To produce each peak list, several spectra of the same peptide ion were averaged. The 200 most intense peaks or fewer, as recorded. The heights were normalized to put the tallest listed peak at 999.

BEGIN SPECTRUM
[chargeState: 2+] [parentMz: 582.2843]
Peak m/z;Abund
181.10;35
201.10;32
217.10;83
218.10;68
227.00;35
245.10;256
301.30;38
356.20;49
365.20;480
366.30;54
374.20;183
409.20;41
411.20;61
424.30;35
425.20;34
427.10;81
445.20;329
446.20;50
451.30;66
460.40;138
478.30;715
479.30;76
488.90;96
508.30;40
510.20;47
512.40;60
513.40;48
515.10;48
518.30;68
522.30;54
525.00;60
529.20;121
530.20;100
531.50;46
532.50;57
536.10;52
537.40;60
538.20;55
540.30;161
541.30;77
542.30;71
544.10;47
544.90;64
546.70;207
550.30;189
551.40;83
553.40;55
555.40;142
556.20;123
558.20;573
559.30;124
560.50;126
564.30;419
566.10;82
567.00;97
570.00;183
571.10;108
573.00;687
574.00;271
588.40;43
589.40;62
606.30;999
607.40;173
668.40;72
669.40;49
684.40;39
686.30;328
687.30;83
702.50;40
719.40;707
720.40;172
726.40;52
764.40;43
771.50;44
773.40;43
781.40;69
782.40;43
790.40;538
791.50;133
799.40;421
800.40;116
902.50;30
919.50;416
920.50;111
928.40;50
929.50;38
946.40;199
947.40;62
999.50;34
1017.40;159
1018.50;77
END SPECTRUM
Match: DEEALQIM(ox)AK
Confidence: almost certain, 99%
Modified residues: oxidation on M8
Formula: C48H82N12O19S
Intensity explained: 68%
Order taken from the database: D1-E2
What each peak is:
* 365.20 = y3
* 478.30 = y4
* 606.30 = y5
* 719.40 = y6
* 790.40 = y7
* 919.50 = y8
* 245.10 = b2
* 374.20 = b3
* 445.20 = b4
* 558.20 = b5
* 686.30 = b6
* 799.40 = b7
* 946.40 = b8
* 1017.40 = b9
* 201.10 = y2-17
* 589.40 = y5-17
* 773.40 = y7-17
* 902.50 = y8-17
* 227.00 = b2-18
* 356.20 = b3-18
* 427.10 = b4-18
* 540.30 = b5-18
* 781.40 = b7-18
* 928.40 = b8-18
* 999.50 = b9-18
* 217.10 = a2
* 573.00 = p-18^2
* 366.30 = y3 isotope
* 446.20 = b4 isotope
* 479.30 = y4 isotope
* 541.30 = b5-18 isotope
* 559.30 = b5 isotope
* 607.40 = y5 isotope
* 687.30 = b6 isotope
* 720.40 = y6 isotope
* 791.50 = y7 isotope
* 800.40 = b7 isotope
* 920.50 = y8 isotope
* 947.40 = b8 isotope
* 1018.50 = b9 isotope

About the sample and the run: The sample under study is from Schizosaccharomyces pombe. The fragmentation method was CID. Low-resolution MS/MS; allow 0.5 m/z on fragment masses.